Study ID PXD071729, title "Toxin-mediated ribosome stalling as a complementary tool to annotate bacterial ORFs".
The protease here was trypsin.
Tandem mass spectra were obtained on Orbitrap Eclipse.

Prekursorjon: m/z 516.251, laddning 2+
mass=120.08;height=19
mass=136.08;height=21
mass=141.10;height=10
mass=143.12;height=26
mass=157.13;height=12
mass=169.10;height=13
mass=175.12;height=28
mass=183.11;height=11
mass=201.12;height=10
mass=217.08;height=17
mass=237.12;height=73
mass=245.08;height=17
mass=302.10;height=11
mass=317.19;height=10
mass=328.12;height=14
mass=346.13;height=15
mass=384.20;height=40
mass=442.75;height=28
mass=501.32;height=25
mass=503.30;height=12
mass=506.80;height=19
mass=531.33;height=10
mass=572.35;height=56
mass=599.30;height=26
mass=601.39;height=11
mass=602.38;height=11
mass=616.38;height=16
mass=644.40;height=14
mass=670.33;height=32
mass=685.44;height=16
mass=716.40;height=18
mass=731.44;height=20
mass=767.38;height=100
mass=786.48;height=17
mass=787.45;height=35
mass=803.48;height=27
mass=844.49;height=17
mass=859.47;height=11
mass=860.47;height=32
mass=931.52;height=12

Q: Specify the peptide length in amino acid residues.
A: The peptide has 8 residues.

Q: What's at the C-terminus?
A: R (arginine).

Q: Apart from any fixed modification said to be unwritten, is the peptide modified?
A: No, nothing to report.

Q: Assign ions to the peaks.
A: 175.12 -> y1 +R | 599.30 -> y4 +NYF | 670.33 -> y5 +A | 767.38 -> y6 +P | 384.20 -> y6²⁺ | 237.12 -> a2 | 120.08 -> immonium F | 136.08 -> immonium Y

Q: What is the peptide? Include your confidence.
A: TYPANYFR
Reliability: firm
Likely co-fragmented peptide: DETIAAIAAR/2 at m/z 515.78, with 245.08 -> b2 | 317.19 -> y3 | 346.13 -> b3 | 501.32 -> y5 | 572.35 -> y6 | 685.44 -> y7 | 786.48 -> y8